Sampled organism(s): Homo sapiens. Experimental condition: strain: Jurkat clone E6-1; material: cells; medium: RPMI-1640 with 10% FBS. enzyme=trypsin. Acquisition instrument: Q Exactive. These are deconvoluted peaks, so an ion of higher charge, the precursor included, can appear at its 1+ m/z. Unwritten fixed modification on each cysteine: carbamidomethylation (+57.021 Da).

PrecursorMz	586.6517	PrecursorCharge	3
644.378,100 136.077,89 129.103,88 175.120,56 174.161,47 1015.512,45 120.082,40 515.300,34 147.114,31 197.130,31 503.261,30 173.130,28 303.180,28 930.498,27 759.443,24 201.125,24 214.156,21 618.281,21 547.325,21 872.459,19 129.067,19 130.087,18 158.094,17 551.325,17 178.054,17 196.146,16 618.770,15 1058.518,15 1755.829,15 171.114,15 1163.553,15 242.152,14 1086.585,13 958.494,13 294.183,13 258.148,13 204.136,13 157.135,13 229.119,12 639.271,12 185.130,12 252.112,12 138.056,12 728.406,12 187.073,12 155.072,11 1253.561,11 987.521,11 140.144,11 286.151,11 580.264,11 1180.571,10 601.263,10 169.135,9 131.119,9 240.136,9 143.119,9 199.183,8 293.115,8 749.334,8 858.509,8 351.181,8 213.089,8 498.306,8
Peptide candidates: {"IRLDTETEGVPSTAIR": "90%"}
Mods: none
Precursor mass error: +0.8 ppm
Explained intensity: 23%
Bond coverage: 7 of 15
Measured neutral mass: 1756.933 Da
Labelled peaks: 158.094 (y1-NH3) | 175.120 (y1) | 498.306 (b4) | 547.325 (y5) | 644.378 (y6) | 728.406 (b6) | 930.498 (a8) | 958.494 (b8) | 987.521 (a9) | 1015.512 (b9)